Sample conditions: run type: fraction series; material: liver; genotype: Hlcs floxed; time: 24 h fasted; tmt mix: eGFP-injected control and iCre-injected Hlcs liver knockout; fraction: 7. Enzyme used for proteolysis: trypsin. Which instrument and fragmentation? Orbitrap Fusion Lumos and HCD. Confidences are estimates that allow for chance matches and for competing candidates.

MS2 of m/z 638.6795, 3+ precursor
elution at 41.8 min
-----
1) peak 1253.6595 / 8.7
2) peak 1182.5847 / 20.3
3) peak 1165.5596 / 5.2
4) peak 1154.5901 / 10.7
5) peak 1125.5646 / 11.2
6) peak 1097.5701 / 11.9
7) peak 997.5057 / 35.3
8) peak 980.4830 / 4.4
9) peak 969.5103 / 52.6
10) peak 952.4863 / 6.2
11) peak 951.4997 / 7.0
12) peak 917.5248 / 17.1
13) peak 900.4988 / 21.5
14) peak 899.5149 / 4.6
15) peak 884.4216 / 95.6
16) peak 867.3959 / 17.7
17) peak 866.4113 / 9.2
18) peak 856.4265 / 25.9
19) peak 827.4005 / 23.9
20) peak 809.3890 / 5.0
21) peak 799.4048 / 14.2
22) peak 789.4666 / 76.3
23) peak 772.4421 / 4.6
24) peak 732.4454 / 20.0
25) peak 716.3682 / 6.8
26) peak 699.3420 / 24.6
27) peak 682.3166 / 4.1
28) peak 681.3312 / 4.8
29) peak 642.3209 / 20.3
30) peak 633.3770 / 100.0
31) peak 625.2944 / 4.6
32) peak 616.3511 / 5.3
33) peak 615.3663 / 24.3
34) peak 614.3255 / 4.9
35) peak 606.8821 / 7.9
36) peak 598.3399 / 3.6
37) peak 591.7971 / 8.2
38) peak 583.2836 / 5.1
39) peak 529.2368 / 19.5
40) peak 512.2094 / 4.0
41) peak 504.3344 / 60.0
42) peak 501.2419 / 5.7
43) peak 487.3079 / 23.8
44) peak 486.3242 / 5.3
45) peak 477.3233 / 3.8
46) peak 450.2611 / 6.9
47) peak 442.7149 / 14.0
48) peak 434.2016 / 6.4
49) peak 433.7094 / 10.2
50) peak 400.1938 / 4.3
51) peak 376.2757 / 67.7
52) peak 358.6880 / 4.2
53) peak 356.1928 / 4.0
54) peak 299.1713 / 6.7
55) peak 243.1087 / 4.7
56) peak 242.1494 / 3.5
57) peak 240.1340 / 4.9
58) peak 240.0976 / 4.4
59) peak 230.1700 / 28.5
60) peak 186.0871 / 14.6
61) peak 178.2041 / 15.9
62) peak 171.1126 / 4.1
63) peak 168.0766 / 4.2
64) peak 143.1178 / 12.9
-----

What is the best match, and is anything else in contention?
QRDELGQGLQGVEQK(tmt), 99%

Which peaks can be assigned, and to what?
| m/z | ion |
|---|---|
| 143.1178 | int. LG-CO |
| 171.1126 | int. LG |
| 186.0871 | int. GQ |
| 230.1700 | cleaved tag |
| 242.1494 | int. LQ |
| 243.1087 | int. GQG |
| 299.1713 | int. LGQ |
| 356.1928 | int. LGQG |
| 376.2757 | y1 |
| 400.1938 | b3 |
| 433.7094 | b8-H2O 2+ |
| 434.2016 | b8-NH3 2+ |
| 442.7149 | b8 2+ |
| 450.2611 | y6-H2O 2+ |
| 486.3242 | y2-H2O |
| 487.3079 | y2-NH3 |
| 501.2419 | a4 |
| 504.3344 | y2 |
| 512.2094 | b4-NH3 |
| 529.2368 | b4 |
| 583.2836 | b11-NH3 2+ |
| 591.7971 | b11 2+ |
| 614.3255 | a5 |
| 615.3663 | y3-H2O |
| 616.3511 | y3-NH3 |
| 625.2944 | b5-NH3 |
| 633.3770 | y3 |
| 642.3209 | b5 |
| 681.3312 | b6-H2O |
| 682.3166 | b6-NH3 |
| 699.3420 | b6 |
| 732.4454 | y4 |
| 772.4421 | y5-NH3 |
| 789.4666 | y5 |
| 799.4048 | a7 |
| 809.3890 | b7-H2O |
| 827.4005 | b7 |
| 856.4265 | a8 |
| 866.4113 | b8-H2O |
| 867.3959 | b8-NH3 |
| 884.4216 | b8 |
| 899.5149 | y6-H2O |
| 900.4988 | y6-NH3 |
| 917.5248 | y6 |
| 969.5103 | a9 |
| 980.4830 | b9-NH3 |
| 997.5057 | b9 |
| 1097.5701 | a10 |
| 1125.5646 | b10 |
| 1154.5901 | a11 |
| 1165.5596 | b11-NH3 |
| 1182.5847 | b11 |

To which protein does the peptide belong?
Cytoskeleton-associated protein 4 (Ckap4, Q8BMK4), residues 126 to 140.

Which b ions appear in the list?
b3, b4, b5, b6, b7, b8, b9, b10 and b11.